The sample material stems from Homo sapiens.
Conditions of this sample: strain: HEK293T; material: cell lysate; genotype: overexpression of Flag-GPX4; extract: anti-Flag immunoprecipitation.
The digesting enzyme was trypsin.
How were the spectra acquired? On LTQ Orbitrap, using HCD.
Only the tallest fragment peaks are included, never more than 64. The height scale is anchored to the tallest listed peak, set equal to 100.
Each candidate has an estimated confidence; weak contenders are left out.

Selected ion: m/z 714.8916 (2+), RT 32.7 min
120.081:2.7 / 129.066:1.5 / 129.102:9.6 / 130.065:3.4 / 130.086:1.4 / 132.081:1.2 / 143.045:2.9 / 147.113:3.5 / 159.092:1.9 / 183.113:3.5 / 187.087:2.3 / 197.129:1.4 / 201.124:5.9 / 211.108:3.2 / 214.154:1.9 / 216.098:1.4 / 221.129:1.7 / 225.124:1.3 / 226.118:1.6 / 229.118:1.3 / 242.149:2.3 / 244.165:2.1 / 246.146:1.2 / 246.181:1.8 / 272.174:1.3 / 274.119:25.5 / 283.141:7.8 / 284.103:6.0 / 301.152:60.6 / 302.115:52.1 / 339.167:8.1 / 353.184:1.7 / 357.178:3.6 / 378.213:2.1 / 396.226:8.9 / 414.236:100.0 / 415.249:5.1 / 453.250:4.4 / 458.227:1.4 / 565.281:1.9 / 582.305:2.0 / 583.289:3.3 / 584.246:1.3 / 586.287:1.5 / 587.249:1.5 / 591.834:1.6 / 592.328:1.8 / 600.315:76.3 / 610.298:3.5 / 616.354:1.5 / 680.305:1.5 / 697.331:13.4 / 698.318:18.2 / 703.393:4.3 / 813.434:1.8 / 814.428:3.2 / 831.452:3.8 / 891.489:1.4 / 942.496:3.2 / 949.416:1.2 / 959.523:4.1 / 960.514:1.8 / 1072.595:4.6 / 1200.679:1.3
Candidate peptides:
1. EVQLQQSGAELVK: fairly high
PTMs: none
Molecular formula: C61H105N17O22
Calculated mass: 1427.7620 Da
Backbone bonds with an ion: 7 of 12
Measured neutral mass: 1427.769 Da
Peak assignments: 129.102 -> y(1)-H2O+ | 130.086 -> y(1)-NH3+ | 147.113 -> y(1)+ | 201.124 -> a(2)+ | 211.108 -> b(2)-H2O+ | 229.118 -> b(2)+ | 246.181 -> y(2)+ | 339.167 -> b(3)-H2O+ | 357.178 -> b(3)+ | 591.834 -> y(11)-H2O++ | 592.328 -> y(11)-NH3++ | 703.393 -> y(7)+ | 813.434 -> y(8)-H2O+ | 814.428 -> y(8)-NH3+ | 831.452 -> y(8)+ | 942.496 -> y(9)-NH3+ | 959.523 -> y(9)+ | 1072.595 -> y(10)+ | 1200.679 -> y(11)+